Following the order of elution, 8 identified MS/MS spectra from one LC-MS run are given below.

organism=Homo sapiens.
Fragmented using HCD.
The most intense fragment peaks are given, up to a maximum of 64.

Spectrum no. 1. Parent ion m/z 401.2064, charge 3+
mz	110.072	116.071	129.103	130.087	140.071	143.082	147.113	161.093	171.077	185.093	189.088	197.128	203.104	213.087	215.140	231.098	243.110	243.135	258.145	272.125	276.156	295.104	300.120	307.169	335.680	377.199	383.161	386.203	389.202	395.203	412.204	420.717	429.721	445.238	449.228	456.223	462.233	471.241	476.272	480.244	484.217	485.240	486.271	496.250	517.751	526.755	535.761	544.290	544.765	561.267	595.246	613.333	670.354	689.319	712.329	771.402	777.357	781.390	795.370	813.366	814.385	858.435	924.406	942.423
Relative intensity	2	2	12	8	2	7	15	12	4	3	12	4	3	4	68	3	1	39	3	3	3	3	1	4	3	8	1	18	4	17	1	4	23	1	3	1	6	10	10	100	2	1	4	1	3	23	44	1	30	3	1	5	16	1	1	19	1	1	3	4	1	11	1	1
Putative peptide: LETSTGHSLEK [99%]
Precursor mass error: -1.0 ppm
Backbone bonds with an ion: 9 of 10
Species: Homo sapiens
Assigned peaks: y1 = 147.113 | y2 = 276.156 | y4 = 476.272 | y5 = 613.333 | y5²⁺ = 307.169 | y6 = 670.354 | y6²⁺ = 335.680 | y7 = 771.402 | y7²⁺ = 386.203 | y8 = 858.435 | y8²⁺ = 429.721 | y9²⁺ = 480.244 | y10²⁺ = 544.765 | b2 = 243.135 | y1-H2O = 129.103 | y1-NH3 = 130.087 | y2-H2O = 258.145 | y7-H2O²⁺ = 377.199 | y8-H2O²⁺ = 420.717 | y9-H2O²⁺ = 471.241 | y10-H2O²⁺ = 535.761 | b8-H2O = 795.370 | a2 = 215.140 | p-H2O³⁺ = 395.203 | TS-CO internal = 161.093 | TS-H2O internal = 171.077 | TS internal = 189.088 | ET-CO internal = 203.104 | ET-H2O internal = 213.087 | ET internal = 231.098 | immonium H = 110.072

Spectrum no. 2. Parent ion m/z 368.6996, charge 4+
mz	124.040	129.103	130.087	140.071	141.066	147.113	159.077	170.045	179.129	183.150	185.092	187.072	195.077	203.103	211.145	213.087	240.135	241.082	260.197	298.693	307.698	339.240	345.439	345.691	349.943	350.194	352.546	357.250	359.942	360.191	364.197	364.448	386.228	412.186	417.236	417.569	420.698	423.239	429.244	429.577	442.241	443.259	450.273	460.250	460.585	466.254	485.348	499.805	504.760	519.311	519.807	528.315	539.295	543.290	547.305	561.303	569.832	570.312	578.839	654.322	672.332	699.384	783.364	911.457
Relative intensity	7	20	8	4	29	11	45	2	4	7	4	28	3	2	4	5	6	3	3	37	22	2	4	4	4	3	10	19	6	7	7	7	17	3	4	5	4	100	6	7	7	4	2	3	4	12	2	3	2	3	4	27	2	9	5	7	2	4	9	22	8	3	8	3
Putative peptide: GEETGLRDEKPIK [99%]
Precursor mass error: +1.0 ppm
Backbone bonds with an ion: 10 of 12
Species: Homo sapiens
Assigned peaks: y1 = 147.113 | y2 = 260.197 | y3 = 357.250 | y3²⁺ = 179.129 | y4 = 485.348 | y5²⁺ = 307.698 | y7²⁺ = 443.259 | y8²⁺ = 499.805 | y9²⁺ = 528.315 | y9³⁺ = 352.546 | y10²⁺ = 578.839 | y10³⁺ = 386.228 | y11³⁺ = 429.244 | b2 = 187.072 | y1-H2O = 129.103 | y1-NH3 = 130.087 | y3-H2O = 339.240 | y5-H2O²⁺ = 298.693 | y9-H2O²⁺ = 519.311 | y9-NH3²⁺ = 519.807 | y10-H2O²⁺ = 569.832 | b8-H2O²⁺ = 420.698 | a2 = 159.077 | p-H2O⁴⁺ = 364.197 | PI-CO internal = 183.150 | PI internal = 211.145 | GLRD internal = 442.241 | p-H2O⁴⁺ 13C = 364.448 | y11³⁺ 13C = 429.577

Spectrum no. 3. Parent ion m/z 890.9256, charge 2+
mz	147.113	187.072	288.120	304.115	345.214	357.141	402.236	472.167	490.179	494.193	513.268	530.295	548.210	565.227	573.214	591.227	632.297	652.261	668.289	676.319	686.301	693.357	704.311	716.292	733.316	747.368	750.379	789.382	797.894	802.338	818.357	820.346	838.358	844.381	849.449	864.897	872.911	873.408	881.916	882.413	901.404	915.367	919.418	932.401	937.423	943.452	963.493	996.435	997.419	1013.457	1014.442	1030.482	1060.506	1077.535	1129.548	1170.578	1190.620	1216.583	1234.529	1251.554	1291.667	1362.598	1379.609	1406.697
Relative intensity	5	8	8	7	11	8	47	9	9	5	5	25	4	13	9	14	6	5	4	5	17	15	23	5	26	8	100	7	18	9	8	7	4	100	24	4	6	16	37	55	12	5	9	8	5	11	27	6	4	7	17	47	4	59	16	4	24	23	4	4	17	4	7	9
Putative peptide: GETSDTLNNVGYQGPTK [99%]
Precursor mass error: +5.1 ppm
Backbone bonds with an ion: 14 of 16
Species: Homo sapiens
Assigned peaks: y1 = 147.113 | y3 = 345.214 | y4 = 402.236 | y5 = 530.295 | y6 = 693.357 | y7 = 750.379 | y8 = 849.449 | y9 = 963.493 | y10 = 1077.535 | y11 = 1190.620 | y12 = 1291.667 | y13 = 1406.697 | y14²⁺ = 747.368 | y15²⁺ = 797.894 | b2 = 187.072 | b3 = 288.120 | b5 = 490.179 | b6 = 591.227 | b7 = 704.311 | b8 = 818.357 | b9 = 932.401 | b12 = 1251.554 | b13 = 1379.609 | y5-NH3 = 513.268 | y10-NH3 = 1060.506 | y15-NH3²⁺ = 789.382 | b4-H2O = 357.141 | b5-H2O = 472.167 | b6-H2O = 573.214 | b7-H2O = 686.301 | b9-NH3 = 915.367 | b10-H2O = 1013.457 | b10-NH3 = 1014.442 | b12-NH3 = 1234.529 | b13-NH3 = 1362.598 | a7 = 676.319 | p-H2O²⁺ = 881.916 | p-NH3²⁺ = 882.413 | TSD internal = 304.115

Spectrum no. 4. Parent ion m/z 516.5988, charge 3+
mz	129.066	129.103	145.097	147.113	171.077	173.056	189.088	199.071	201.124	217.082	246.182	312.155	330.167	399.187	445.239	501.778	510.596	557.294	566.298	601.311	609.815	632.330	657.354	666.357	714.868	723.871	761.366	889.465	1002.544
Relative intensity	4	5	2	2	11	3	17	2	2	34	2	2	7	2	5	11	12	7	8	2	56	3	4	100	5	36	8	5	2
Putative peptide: TDLSEIKEEEQVK [99%]
Precursor mass error: +1.3 ppm
Backbone bonds with an ion: 10 of 12
Species: Homo sapiens
Assigned peaks: y1 = 147.113 | y2 = 246.182 | y5 = 632.330 | y6 = 761.366 | y7 = 889.465 | y7²⁺ = 445.239 | y8 = 1002.544 | y8²⁺ = 501.778 | y9²⁺ = 566.298 | y10²⁺ = 609.815 | y11²⁺ = 666.357 | y12²⁺ = 723.871 | b2 = 217.082 | b3 = 330.167 | y1-H2O = 129.103 | y9-H2O²⁺ = 557.294 | y11-H2O²⁺ = 657.354 | y12-H2O²⁺ = 714.868 | b2-H2O = 199.071 | b3-H2O = 312.155 | b4-H2O = 399.187 | a2 = 189.088 | p-H2O³⁺ = 510.596 | LS internal = 201.124

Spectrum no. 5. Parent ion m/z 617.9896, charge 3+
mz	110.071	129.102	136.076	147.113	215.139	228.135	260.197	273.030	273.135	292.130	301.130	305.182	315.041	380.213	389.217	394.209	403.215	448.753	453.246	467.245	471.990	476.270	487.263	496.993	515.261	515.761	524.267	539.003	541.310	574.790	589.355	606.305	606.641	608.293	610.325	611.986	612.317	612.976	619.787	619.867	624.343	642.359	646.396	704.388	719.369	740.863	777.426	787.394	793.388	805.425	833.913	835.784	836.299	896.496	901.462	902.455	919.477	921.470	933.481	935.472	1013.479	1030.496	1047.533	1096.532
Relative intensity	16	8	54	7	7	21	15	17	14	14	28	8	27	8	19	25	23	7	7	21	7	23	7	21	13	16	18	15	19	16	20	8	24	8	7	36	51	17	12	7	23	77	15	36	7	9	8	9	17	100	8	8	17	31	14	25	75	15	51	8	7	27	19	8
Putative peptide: (ac)-KKELTYQNTDLSEIK [85%]
Precursor mass error: -8.4 ppm
Backbone bonds with an ion: 7 of 14
Species: Homo sapiens
Assigned peaks: y1 = 147.113 | y2 = 260.197 | y4 = 476.270 | y5 = 589.355 | y6 = 704.388 | y7 = 805.425 | y7²⁺ = 403.215 | y8 = 919.477 | b8 = 1047.533 | b8²⁺ = 524.267 | b9²⁺ = 574.790 | y1-H2O = 129.102 | y7-H2O²⁺ = 394.209 | y8-H2O = 901.462 | y8-NH3 = 902.455 | y9-NH3 = 1030.496 | y9-H2O²⁺ = 515.261 | b8-NH3²⁺ = 515.761 | p-H2O³⁺ = 611.986 | p-NH3³⁺ = 612.317 | LT internal = 215.139 | YQ internal = 292.130 | immonium Y = 136.076

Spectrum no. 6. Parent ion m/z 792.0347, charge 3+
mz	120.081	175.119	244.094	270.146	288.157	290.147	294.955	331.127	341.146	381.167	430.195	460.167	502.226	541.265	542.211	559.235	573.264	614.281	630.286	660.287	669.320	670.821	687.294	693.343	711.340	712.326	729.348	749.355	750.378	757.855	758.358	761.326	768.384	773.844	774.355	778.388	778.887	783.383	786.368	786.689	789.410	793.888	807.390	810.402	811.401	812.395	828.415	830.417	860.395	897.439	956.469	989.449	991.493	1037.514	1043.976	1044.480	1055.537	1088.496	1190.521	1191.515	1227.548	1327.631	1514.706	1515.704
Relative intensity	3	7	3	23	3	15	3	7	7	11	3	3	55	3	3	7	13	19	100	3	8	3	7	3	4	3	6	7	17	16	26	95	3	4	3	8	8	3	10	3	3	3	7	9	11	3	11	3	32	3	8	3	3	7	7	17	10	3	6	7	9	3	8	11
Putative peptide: SSLPENTVQVESNEVMGAPDDR [99%]
Precursor mass error: +2.9 ppm
Backbone bonds with an ion: 14 of 21
Species: Homo sapiens
Assigned peaks: y1 = 175.119 | y2 = 290.147 | y4 = 502.226 | y5 = 573.264 | y6 = 630.286 | y7 = 761.326 | y7²⁺ = 381.167 | y8 = 860.395 | y9 = 989.449 | y11 = 1190.521 | y12²⁺ = 660.287 | y14²⁺ = 773.844 | y19²⁺ = 1043.976 | b3 = 288.157 | b7 = 729.348 | b8 = 828.415 | b9 = 956.469 | b10 = 1055.537 | b14 = 1514.706 | b3-H2O = 270.146 | b7-H2O = 711.340 | b7-NH3 = 712.326 | b8-H2O = 810.402 | p-NH3³⁺ = 786.368 | EN internal = 244.094 | ESN internal = 331.127 | PEN internal = 341.146 | VESN internal = 430.195 | ESNE internal = 460.167 | PENTV internal = 541.265 | PENTVQ internal = 669.320 | y19²⁺ 13C = 1044.480 | y11 13C = 1191.515 | b14 13C = 1515.704

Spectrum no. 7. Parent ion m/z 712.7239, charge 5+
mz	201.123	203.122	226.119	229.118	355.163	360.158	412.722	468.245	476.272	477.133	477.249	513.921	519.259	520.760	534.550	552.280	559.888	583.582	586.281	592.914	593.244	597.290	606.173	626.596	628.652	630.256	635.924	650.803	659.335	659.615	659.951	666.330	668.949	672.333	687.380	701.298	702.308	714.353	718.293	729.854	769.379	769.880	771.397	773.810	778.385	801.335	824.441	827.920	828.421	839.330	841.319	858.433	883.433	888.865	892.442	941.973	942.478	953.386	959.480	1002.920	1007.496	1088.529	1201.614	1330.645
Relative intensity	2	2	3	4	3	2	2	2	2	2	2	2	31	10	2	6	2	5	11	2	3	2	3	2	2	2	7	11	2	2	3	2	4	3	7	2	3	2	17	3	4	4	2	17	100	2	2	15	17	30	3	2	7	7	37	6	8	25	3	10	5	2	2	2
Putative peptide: GHSDDTVYHDDKC(cam)M(ox)VEVPQELETSTGHSLEK [85%]
Precursor mass error: +8.9 ppm
Backbone bonds with an ion: 12 of 30
Species: Homo sapiens
Assigned peaks: y4 = 476.272 | y7 = 771.397 | y8 = 858.433 | y9 = 959.480 | y10 = 1088.529 | y11 = 1201.614 | y12 = 1330.645 | y13²⁺ = 729.854 | y14²⁺ = 778.385 | y14³⁺ = 519.259 | y15²⁺ = 827.920 | y15³⁺ = 552.280 | y16²⁺ = 892.442 | y17²⁺ = 941.973 | b14²⁺ = 839.330 | b14³⁺ = 559.888 | b15²⁺ = 888.865 | b15³⁺ = 592.914 | b16²⁺ = 953.386 | b16³⁺ = 635.924 | b17²⁺ = 1002.920 | b17³⁺ = 668.949 | b18³⁺ = 701.298 | y14-H2O²⁺ = 769.379 | y14-NH3²⁺ = 769.880 | y16-H2O²⁺ = 883.433 | TV internal = 201.123 | PQ internal = 226.119 | VE internal = 229.118 | PQE internal = 355.163 | PQEL internal = 468.245 | PQELE internal = 597.290 | b15³⁺ 13C = 593.244 | y15²⁺ 13C = 828.421 | y17²⁺ 13C = 942.478

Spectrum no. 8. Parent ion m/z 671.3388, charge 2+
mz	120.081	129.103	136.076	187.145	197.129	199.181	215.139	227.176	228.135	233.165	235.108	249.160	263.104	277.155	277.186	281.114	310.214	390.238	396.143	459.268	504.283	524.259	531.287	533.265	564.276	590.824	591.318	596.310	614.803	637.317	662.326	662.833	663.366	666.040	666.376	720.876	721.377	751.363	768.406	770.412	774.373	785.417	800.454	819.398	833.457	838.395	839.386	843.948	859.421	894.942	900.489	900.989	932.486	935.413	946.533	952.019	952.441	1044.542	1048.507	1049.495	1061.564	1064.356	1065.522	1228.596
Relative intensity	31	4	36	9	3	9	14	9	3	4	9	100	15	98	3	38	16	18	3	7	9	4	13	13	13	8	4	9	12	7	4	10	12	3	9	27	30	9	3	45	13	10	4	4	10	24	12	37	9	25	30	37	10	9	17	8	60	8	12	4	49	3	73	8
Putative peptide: LYLNSNKLDFD [99%]
Precursor mass error: +1.4 ppm
Backbone bonds with an ion: 9 of 10
Species: Homo sapiens
Assigned peaks: y2 = 281.114 | y3 = 396.143 | y5 = 637.317 | y6 = 751.363 | y7 = 838.395 | y8 = 952.441 | y9 = 1065.522 | y9²⁺ = 533.265 | y10 = 1228.596 | y10²⁺ = 614.803 | b2 = 277.155 | b3 = 390.238 | b4 = 504.283 | b5 = 591.318 | b7 = 833.457 | b8 = 946.533 | b9 = 1061.564 | b9²⁺ = 531.287 | y2-H2O = 263.104 | y8-NH3 = 935.413 | y9-NH3 = 1048.507 | y9-H2O²⁺ = 524.259 | b9-NH3 = 1044.542 | b10-NH3²⁺ = 596.310 | a2 = 249.160 | p-H2O²⁺ = 662.326 | p-NH3²⁺ = 662.833 | LN internal = 228.135 | immonium F = 120.081 | immonium Y = 136.076